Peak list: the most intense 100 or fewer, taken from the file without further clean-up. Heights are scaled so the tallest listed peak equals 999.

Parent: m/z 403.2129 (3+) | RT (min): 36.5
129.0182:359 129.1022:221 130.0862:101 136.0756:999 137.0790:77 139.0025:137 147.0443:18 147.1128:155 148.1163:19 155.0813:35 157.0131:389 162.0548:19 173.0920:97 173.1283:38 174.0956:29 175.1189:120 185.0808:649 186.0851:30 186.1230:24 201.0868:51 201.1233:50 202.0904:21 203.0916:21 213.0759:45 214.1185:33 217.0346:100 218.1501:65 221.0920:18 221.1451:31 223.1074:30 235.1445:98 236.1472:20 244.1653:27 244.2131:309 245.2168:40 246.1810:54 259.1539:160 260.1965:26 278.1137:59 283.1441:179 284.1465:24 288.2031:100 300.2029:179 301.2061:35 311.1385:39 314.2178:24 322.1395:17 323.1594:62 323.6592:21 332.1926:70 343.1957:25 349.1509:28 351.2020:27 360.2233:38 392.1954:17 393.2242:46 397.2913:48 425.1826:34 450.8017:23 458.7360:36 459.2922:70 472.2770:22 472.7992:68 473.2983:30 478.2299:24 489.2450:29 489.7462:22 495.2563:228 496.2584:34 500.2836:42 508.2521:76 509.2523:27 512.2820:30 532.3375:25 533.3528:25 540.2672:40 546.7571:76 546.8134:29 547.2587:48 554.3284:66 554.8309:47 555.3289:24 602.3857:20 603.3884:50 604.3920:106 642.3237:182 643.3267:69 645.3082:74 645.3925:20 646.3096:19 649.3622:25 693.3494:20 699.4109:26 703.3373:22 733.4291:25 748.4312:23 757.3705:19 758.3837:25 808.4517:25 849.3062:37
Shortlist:
- KYGTLHDAFR	confident, 99%
Modifications: none
Mass error: +1.9 ppm
Bond coverage: 6 of 9
Protein: Eukaryotic translation initiation factor 2 alpha subunit, putative (EHI_005100, C4M0A4)
Protein positions: 143-152
Organism: Entamoeba histolytica
Precursor neutral mass: 1206.617 Da
Order taken from the database: G3-L5, A8-F9
What each peak is: 136.0756 (Y immonium) | 137.0790 (Y immonium isotope) | 175.1189 (y1) | 322.1395 (internal YGT) | 323.1594 (y5²⁺) | 323.6592 (y5²⁺ isotope) | 393.2242 (y3) | 458.7360 (y8²⁺) | 508.2521 (y4) | 509.2523 (y4 isotope) | 540.2672 (y9²⁺) | 645.3082 (y5) | 646.3096 (y5 isotope)

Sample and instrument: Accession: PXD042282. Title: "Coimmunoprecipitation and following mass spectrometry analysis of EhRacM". Species of origin: Entamoeba histolytica HM-1:IMSS. Experimental condition: strain: HM-1:IMSS; material: trophozoites; genotype: HA-EhRacM overexpression; treatment: DSP crosslinking; medium: BIS medium; extract: anti-HA co-immunoprecipitation eluate. The digest was prepared with trypsin. The measurements were made on Orbitrap Fusion Lumos.